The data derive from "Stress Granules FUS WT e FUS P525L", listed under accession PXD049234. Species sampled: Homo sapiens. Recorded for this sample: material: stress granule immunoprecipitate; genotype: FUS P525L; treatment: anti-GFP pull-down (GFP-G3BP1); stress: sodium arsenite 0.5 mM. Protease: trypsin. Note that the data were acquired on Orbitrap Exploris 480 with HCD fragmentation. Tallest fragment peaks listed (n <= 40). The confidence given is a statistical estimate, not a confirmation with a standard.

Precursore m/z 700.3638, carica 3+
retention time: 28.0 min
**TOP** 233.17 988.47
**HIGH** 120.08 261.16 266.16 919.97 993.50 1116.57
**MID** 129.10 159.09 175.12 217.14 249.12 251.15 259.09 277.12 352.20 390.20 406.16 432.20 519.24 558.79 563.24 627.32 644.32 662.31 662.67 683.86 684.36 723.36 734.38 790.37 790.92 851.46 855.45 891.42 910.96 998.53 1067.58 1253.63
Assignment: IFEELTLHKPTQVMPC(cam)R (prob. 0.99)
Modified residues: carbamidomethylation on C16 | Error: -0.4 ppm | Share of listed intensity explained: 90% | Protein match: Kelch-like ECH-associated protein 1 (KEAP1, Q14145) | Location: 304-320 | Species: Homo sapiens | Order not fixed by the main ion series: P15-C16
What each peak is: 175.12 is y1; 432.20 is y3; 563.24 is y4; 662.31 is y5; 790.37 is y6; 891.42 is y7; 988.47 is y8; 1116.57 is y9; 558.79 is y9^2+; 1253.63 is y10; 627.32 is y10^2+; 683.86 is y11^2+; 734.38 is y12^2+; 790.92 is y13^2+; 855.45 is y14^2+; 919.97 is y15^2+; 993.50 is y16^2+; 662.67 is y16^3+; 261.16 is b2; 390.20 is b3; 519.24 is b4; 910.96 is y15-18^2+; 233.17 is a2; 249.12 is internal-FE-28; 251.15 is internal-LH; 259.09 is internal-EE; 266.16 is internal-HK; 277.12 is internal-FE; 352.20 is internal-TLH; 406.16 is internal-FEE; 120.08 is imm F; 684.36 is y11^2+ isotope